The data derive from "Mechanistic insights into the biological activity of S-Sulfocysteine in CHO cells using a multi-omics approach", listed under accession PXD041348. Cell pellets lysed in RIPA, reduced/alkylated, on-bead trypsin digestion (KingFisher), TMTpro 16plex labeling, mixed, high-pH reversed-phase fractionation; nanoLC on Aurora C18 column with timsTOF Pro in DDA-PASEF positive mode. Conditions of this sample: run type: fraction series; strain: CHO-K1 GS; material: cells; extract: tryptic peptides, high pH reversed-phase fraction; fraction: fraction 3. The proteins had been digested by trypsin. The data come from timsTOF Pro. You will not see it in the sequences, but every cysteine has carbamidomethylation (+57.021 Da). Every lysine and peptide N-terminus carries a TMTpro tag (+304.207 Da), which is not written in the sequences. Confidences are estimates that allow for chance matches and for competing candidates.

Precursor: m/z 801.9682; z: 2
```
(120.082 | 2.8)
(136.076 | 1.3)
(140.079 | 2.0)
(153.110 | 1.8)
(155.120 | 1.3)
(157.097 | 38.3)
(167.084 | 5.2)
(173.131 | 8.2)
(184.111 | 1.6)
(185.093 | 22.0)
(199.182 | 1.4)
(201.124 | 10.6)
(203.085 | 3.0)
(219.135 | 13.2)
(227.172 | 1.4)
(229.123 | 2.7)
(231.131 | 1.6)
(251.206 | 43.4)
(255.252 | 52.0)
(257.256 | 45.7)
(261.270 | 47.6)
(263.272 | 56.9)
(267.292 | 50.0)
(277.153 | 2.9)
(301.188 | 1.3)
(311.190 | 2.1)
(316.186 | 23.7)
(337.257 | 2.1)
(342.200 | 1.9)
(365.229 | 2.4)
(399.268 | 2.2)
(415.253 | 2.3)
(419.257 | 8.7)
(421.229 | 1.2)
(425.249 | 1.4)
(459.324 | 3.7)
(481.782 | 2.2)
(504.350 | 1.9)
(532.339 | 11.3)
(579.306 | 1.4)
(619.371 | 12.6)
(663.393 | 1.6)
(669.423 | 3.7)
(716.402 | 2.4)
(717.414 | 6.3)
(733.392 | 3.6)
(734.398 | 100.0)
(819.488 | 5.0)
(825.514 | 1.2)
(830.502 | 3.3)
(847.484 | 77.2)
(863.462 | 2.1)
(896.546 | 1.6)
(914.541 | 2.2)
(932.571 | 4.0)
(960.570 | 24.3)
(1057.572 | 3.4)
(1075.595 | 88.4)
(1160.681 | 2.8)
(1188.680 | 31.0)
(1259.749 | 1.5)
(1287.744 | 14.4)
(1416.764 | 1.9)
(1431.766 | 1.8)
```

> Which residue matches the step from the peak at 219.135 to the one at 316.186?
The separation is 97.051, consistent with proline (P) at residue mass 97.053.

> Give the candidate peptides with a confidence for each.
* NLSDLIDLVPSL, high, 99%

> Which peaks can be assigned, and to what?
[(219.14, "y2"), (316.19, "y3"), (415.25, "y4"), (419.26, "b1"), (532.34, "b2"), (619.37, "b3"), (734.40, "b4"), (847.48, "b5"), (960.57, "b6"), (1075.60, "b7"), (1188.68, "b8"), (1287.74, "b9"), (201.12, "y2-H2O"), (1057.57, "b7-H2O"), (504.35, "a2"), (819.49, "a5"), (932.57, "a6"), (1160.68, "a8"), (1259.75, "a9"), (157.10, "internal-PS-CO"), (185.09, "internal-PS"), (342.20, "internal-DLI")]

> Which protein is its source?
F-actin-capping protein subunit beta (H671_2g6288, A0A061II46), residues 64 to 75 (not unique: other genes encoding it, 2).